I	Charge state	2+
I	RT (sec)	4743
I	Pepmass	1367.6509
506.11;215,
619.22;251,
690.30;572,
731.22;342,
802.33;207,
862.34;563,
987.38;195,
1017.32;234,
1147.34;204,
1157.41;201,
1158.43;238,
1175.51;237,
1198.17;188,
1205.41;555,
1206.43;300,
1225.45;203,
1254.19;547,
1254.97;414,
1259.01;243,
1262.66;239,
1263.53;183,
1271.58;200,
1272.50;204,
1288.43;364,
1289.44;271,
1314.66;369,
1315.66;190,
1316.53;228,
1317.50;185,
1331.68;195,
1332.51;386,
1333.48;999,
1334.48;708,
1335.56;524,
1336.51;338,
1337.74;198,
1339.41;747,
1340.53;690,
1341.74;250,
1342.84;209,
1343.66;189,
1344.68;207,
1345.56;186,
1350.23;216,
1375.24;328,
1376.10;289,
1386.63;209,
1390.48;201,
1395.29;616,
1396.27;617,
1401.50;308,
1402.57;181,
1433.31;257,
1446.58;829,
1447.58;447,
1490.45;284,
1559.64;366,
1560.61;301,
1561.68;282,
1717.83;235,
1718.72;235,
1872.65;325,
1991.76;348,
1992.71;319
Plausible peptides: no reliable match

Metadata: The peptides come from proteins digested with trypsin. Fragmentation | CID. Fragment masses are of low resolution, good to about 0.5 m/z.